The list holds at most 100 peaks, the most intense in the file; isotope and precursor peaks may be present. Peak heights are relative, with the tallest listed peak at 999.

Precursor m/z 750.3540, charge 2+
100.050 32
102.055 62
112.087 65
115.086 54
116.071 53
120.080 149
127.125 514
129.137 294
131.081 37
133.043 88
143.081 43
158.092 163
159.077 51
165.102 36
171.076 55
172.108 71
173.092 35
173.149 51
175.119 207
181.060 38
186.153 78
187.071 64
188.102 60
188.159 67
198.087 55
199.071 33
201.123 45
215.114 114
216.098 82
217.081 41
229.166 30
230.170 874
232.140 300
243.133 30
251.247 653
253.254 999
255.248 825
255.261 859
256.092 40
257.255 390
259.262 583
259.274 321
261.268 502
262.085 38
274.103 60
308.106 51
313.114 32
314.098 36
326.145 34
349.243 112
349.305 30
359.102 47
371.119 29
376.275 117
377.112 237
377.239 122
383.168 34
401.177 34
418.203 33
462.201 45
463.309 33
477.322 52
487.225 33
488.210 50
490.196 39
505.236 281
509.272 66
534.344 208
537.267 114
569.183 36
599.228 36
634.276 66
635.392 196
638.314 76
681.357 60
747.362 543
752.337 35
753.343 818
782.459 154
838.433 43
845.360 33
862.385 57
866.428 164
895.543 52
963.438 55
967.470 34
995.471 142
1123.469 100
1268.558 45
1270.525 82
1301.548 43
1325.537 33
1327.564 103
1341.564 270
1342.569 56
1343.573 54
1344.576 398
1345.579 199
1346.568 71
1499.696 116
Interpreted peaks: 175.12 y1 +R, 232.14 y2 +G, 418.20 y4 +GE, 505.24 y5 +S, 634.28 y6 +E, 747.36 y7 +I, 862.39 y8 +D, 963.44 y9 +T, 1123.47 y10 +C[Carbamidomethyl], 377.24 b1 +[TMT6plex]-F, 537.27 b2 +C[Carbamidomethyl], 638.31 b3 +T, 753.34 b4 +D, 866.43 b5 +I, 995.47 b6 +E, 1268.56 b9 +SGE, 158.09 y1-NH3, 215.11 y2-NH3, 401.18 y4-NH3, 487.23 y5-H2O, 488.21 y5-NH3, 845.36 y8-NH3, 349.24 a1, 509.27 a2, 838.43 a5, 967.47 a6, 1499.70 precursor, 256.09 internal ESG-H2O, 274.10 internal ESG, 359.10 internal C[Carbamidomethyl]TD-H2O, 377.11 internal C[Carbamidomethyl]TD, 490.20 internal C[Carbamidomethyl]TDI, 102.06 imm(E), 112.09 imm(R-NH3), 120.08 imm(F), 133.04 imm(C(cam)), 230.17 whole tag, 127.13 reporter, 129.14 reporter
Match: [TMT6plex]-FC[Carbamidomethyl]TDIESGEGR
ID confidence: near certain
Modified residues: a TMT 6/10/11-plex tag on the N-terminus and carbamidomethylation on C2; Share of listed intensity explained: 42%; Backbone bonds with an ion: 9 of 10; Species: Mytilus galloprovincialis; Residues whose order the peaks leave open: G8-E9

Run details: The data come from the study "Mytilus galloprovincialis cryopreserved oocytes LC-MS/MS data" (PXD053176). The sample derives from Mytilus galloprovincialis. Sample conditions: material: oocytes; multiplexed conditions: seawater control, DMSO 1.5 M, ethylene glycol 1.5 M, each cryoprotectant with flash freezing or monitored slow freezing; fraction: 2. The protein sample was treated with trypsin for digestion. The experiment used LTQ Orbitrap Elite as its mass spectrometer.